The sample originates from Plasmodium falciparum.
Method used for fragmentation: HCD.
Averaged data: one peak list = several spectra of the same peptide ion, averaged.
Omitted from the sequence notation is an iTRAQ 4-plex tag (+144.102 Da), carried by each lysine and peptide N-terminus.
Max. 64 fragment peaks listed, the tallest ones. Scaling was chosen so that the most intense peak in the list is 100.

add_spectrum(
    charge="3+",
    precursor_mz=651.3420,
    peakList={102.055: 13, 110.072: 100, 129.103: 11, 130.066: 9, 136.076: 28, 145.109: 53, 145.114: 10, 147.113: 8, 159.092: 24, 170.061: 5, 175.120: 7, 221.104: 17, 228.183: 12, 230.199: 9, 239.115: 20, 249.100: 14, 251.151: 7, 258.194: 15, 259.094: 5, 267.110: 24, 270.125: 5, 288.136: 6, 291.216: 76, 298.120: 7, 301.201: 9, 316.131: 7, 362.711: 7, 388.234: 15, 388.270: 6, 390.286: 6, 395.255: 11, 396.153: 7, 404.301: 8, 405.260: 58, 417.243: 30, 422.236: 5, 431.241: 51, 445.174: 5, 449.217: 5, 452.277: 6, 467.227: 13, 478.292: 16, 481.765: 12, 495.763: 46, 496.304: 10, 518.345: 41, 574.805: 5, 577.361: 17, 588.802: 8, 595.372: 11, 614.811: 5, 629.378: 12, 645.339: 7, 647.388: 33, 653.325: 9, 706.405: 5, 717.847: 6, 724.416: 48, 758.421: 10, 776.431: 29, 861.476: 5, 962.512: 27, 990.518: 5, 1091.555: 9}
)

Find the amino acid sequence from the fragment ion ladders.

For the precursor at m/z 651.3420 in charge state 3+, the neutral mass is 1951.004 Da.

y ladder, read from the C-terminal end, beginning with water plus a proton (19.018):
y1 291.216: +272.198 = K(+144.10)
y2 405.260: +114.044 = N
y3 518.345: +113.085 = L/I
y4 647.388: +129.043 = E
y5 776.431: +129.043 = E
y6 962.512: +186.081 = W
y7 1091.555: +129.043 = E
From the final y ion to the whole peptide (MH+): 860.46 = a gap (residues unknown)

b ions, from the N-terminus, starting at a proton (1.007):
b1 258.194: +257.187 = L/I with the terminal +144.10
b2 395.255: +137.061 = H
b3 496.304: +101.049 = T
b4 595.372: +99.068 = V
b5 724.416: +129.044 = E
b6 861.476: +137.060 = H
b7 990.518: +129.042 = E

Assigned peptide IHTVEHEWEELNK, theoretical mass 1951.004 Da. Telling L from I takes more than these masses.

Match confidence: 0.99
Explained peaks: [(102.055, "imm E"), (110.072, "imm H"), (145.109, "cleaved tag"), (159.092, "imm W"), (221.104, "int. HT-H2O"), (230.199, "a(1)"), (239.115, "int. HT"), (249.100, "int. EH-H2O"), (258.194, "b(1)"), (259.094, "int. EE"), (267.110, "int. EH"), (288.136, "int. EW-CO"), (291.216, "y(1)"), (298.120, "int. EW-H2O"), (316.131, "int. EW"), (362.711, "b(5)^2+"), (388.234, "y(2)-NH3"), (395.255, "b(2)"), (396.153, "int. EHE"), (405.260, "y(2)"), (422.236, "b(6)-H2O^2+"), (431.241, "b(6)^2+"), (445.174, "int. EWE"), (467.227, "int. HTVE"), (478.292, "b(3)-H2O"), (495.763, "b(7)^2+"), (496.304, "b(3)"), (518.345, "y(3)"), (577.361, "b(4)-H2O"), (588.802, "b(8)^2+"), (595.372, "b(4)"), (614.811, "y(8)^2+"), (629.378, "y(4)-H2O"), (645.339, "prec-H2O^3+"), (647.388, "y(4)"), (653.325, "b(9)^2+"), (706.405, "b(5)-H2O"), (717.847, "b(10)^2+"), (724.416, "b(5)"), (758.421, "y(5)-H2O"), (776.431, "y(5)"), (861.476, "b(6)"), (962.512, "y(6)"), (990.518, "b(7)"), (1091.555, "y(7)")]